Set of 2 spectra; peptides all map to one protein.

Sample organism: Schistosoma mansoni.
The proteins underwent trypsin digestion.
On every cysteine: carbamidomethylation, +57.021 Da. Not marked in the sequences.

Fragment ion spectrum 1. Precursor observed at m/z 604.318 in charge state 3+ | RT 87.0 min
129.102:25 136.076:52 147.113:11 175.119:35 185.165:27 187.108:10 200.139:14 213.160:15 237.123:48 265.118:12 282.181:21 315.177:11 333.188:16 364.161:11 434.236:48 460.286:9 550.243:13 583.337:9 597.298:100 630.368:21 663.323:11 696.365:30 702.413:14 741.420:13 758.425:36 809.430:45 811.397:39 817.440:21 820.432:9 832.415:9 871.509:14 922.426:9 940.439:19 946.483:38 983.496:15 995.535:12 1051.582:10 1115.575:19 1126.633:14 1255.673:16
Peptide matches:
1. KLLQM(+15.99)AGIEDVYTSAR, confident
Peak identities: 136.076 [imm. Y] | 175.119 [y1] | 237.123 [int YT-CO] | 265.118 [int YT] | 315.177 [y3-H2O] | 333.188 [y3] | 434.236 [y4] | 597.298 [y5] | 630.368 [b5] | 696.365 [y6] | 758.425 [b7] | 811.397 [y7] | 871.509 [b8] | 922.426 [y8-H2O] | 940.439 [y8] | 1051.582 [b10-CH4SO] | 1115.575 [b10]

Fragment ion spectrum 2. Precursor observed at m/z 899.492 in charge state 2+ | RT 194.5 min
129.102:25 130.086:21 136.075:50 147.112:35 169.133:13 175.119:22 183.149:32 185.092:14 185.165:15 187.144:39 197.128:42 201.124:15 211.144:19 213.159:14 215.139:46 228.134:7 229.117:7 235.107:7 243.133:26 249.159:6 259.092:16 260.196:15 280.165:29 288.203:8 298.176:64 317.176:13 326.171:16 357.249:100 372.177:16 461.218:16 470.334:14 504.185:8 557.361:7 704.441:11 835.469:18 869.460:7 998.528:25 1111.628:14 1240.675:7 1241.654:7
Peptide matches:
1. ITTLEEIYMFSLPIK, confident
Peak identities: 129.102 [y1-H2O] | 130.086 [y1-NH3] | 136.075 [imm. Y] | 147.112 [y1] | 183.149 [int LP-CO] | 187.144 [a2] | 197.128 [b2-H2O] | 201.124 [int SL] | 211.144 [int LP] | 215.139 [b2] | 235.107 [int FS] | 243.133 [int LE] | 259.092 [int EE] | 260.196 [y2] | 298.176 [b3-H2O] | 357.249 [y3] | 372.177 [int LEE] | 470.334 [y4] | 557.361 [y5] | 704.441 [y6] | 835.469 [y7] | 998.528 [y8] | 1111.628 [y9] | 1240.675 [y10]

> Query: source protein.
Small ribosomal subunit protein uS5 (G4VH46).

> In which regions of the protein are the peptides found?
ITTLEEIYMFSLPIK (56-70), KLLQMAGIEDVYTSAR (193-208).

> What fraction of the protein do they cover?
31 of 261 amino acid residues (12%).